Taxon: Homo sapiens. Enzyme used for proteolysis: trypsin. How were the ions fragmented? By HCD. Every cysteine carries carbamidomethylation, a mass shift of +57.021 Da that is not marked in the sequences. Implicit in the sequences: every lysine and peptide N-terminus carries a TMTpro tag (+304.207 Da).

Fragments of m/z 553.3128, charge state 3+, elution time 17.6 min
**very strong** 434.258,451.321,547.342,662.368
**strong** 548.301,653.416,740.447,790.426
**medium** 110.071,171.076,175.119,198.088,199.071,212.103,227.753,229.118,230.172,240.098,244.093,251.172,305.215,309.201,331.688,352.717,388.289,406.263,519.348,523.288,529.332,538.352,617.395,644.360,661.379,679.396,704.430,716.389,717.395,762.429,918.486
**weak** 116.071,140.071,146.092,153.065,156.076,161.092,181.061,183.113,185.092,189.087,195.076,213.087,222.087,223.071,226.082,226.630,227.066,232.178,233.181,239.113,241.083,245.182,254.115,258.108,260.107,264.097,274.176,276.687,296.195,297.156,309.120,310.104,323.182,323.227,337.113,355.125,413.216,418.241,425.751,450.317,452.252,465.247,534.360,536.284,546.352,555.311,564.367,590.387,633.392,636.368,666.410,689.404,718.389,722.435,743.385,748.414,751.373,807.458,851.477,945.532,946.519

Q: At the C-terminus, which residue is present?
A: Lysine (K).

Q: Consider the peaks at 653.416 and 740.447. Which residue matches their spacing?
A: Here the gap is 87.031, a match for serine (S) with its residue mass of 87.032.

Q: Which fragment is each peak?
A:
* 451.321 = y1 +K
* 276.687 = y2^2+ +T
* 653.416 = y3 +T
* 740.447 = y4 +S
* 434.258 = b1 +E
* 547.342 = b2 +L
* 662.368 = b3 +D
* 790.426 = b4 +Q
* 918.486 = b5 +Q
* 534.360 = y2-H2O
* 722.435 = y4-H2O
* 851.477 = y5-NH3
* 425.751 = y5-H2O^2+
* 529.332 = b2-H2O
* 644.360 = b3-H2O
* 406.263 = a1
* 519.348 = a2
* 762.429 = a4
* 161.092 = internal ST-CO
* 171.076 = internal ST-H2O
* 189.087 = internal ST
* 229.118 = internal LD
* 244.093 = internal DQ
* 305.215 = intact tag

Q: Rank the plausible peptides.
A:
  ELDQQSTTK - confident

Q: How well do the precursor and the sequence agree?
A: A theoretical m/z of 553.3133 puts the error at -0.8 ppm.